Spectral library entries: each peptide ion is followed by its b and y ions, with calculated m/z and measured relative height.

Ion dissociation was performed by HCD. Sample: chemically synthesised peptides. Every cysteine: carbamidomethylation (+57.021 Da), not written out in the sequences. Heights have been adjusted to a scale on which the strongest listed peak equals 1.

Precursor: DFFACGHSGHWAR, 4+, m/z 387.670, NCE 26
1. <534.233, 1.00> = y9++
2. <569.752, 0.72> = y10++
3. <432.235, 0.42> = y3
4. <454.218, 0.41> = y8++
5. <713.348, 0.39> = y6
6. <380.170, 0.25> = y10+++
7. <425.707, 0.24> = y7++
8. <429.193, 0.21> = y11+++
9. <626.316, 0.18> = y5
10. <356.491, 0.16> = y9+++
11. <175.119, 0.15> = y1
12. <263.103, 0.13> = b2
13. <246.156, 0.10> = y2
14. <569.294, 0.08> = y4
15. <357.178, 0.06> = y6++
16. <907.428, 0.06> = y8
17. <216.621, 0.05> = y3++
18. <285.151, 0.04> = y4++
19. <850.407, 0.03> = y7

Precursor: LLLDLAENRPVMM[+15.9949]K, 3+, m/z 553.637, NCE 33
1. <716.868, 1.00> = y12++
2. <227.175, 0.63> = b2
3. <660.326, 0.54> = y11++
4. <602.812, 0.40> = y10++
5. <546.270, 0.23> = y9++
6. <773.410, 0.18> = y13++
7. <147.113, 0.17> = y1
8. <294.148, 0.13> = y2
9. <1091.534, 0.13> = y9
10. <1020.497, 0.12> = y8
11. <891.454, 0.11> = y7
12. <425.189, 0.10> = y3
13. <621.310, 0.08> = y5
14. <510.752, 0.07> = y8++
15. <446.231, 0.05> = y7++
16. <455.286, 0.03> = b4
17. <777.411, 0.03> = y6
18. <1204.618, 0.03> = y10
19. <1319.645, 0.03> = y11
20. <340.259, 0.02> = b3
21. <524.257, 0.02> = y4

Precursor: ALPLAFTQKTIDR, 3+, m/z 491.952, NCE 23
1. <645.364, 1.00> = y11++
2. <431.243, 0.39> = y7++
3. <185.128, 0.36> = b2
4. <540.296, 0.14> = y9++
5. <596.838, 0.07> = y10++
6. <175.119, 0.04> = y1
7. <282.181, 0.04> = b3

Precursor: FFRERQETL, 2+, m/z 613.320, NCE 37
1. <497.249, 1.00> = b7++
2. <368.698, 0.87> = b5++
3. <775.394, 0.85> = y6
4. <233.150, 0.77> = y2
5. <646.352, 0.65> = y5
6. <132.102, 0.54> = y1
7. <539.786, 0.44> = y8++
8. <547.773, 0.44> = b8++
9. <580.288, 0.42> = b4
10. <736.389, 0.35> = b5
11. <295.144, 0.29> = b2
12. <451.245, 0.29> = b3
13. <432.727, 0.23> = b6++

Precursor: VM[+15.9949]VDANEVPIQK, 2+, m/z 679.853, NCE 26
1. <485.308, 1.00> = y4
2. <1112.595, 0.63> = y10
3. <247.111, 0.58> = b2
4. <1013.526, 0.35> = y9
5. <346.180, 0.15> = b3
6. <827.462, 0.15> = y7
7. <874.398, 0.15> = b8
8. <898.499, 0.14> = y8
9. <584.377, 0.13> = y5
10. <775.329, 0.13> = b7
11. <630.319, 0.11> = y11++
12. <461.206, 0.08> = b4
13. <275.171, 0.07> = y2
14. <713.419, 0.07> = y6
15. <147.113, 0.05> = y1
16. <532.244, 0.05> = b5
17. <646.286, 0.03> = b6
18. <388.255, 0.02> = y3
19. <556.801, 0.01> = y10++
20. <1084.534, 0.01> = b10
21. <1212.593, 0.01> = b11
22. <1259.630, 0.01> = y11